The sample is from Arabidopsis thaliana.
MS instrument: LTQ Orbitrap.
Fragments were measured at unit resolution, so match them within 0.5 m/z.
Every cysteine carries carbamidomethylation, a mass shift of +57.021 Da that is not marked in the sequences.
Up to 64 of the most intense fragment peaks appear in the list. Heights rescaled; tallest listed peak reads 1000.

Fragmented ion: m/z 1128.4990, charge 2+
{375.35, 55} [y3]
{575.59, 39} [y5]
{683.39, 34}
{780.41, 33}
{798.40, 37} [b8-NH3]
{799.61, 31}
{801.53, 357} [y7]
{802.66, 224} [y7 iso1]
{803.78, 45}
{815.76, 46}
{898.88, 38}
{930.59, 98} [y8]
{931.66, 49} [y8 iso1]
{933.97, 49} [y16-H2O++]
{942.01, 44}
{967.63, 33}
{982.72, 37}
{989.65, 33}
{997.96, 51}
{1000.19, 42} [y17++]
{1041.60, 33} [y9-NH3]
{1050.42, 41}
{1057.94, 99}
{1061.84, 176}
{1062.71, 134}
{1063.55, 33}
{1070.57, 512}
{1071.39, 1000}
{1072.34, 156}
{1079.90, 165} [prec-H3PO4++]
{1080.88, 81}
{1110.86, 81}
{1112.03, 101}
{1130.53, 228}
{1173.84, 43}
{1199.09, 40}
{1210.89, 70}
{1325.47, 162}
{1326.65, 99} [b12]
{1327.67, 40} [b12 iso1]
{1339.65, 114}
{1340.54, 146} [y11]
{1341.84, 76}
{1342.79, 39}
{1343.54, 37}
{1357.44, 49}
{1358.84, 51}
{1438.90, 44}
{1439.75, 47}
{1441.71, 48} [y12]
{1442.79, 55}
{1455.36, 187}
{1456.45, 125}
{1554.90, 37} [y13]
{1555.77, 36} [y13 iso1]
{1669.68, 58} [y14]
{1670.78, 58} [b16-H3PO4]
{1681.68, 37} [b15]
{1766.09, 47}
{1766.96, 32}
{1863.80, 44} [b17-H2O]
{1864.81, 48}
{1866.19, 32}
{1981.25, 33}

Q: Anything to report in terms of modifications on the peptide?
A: Yes, namely phosphorylation on S10.

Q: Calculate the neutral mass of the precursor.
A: 2254.983 Da = 2 × (m/z − 1.00728).

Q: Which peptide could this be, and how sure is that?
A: ASVNSQDLTS(ph)DQEPESIVEK
Confidence: 0.95
Competing matches: ASVNSQDLT(ph)SDQEPESIVEK [0.05]
The doubt is over which residue is modified.

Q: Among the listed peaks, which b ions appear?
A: b12 and b15.

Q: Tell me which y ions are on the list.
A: y3, y5, y7, y8, y11, y12, y13, y14 and y17.

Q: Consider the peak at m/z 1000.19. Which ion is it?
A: You are looking at y17++ at m/z 1000.19, which corresponds to the last 17 residues (NSQDLTSDQEPESIVEK), charge 2+.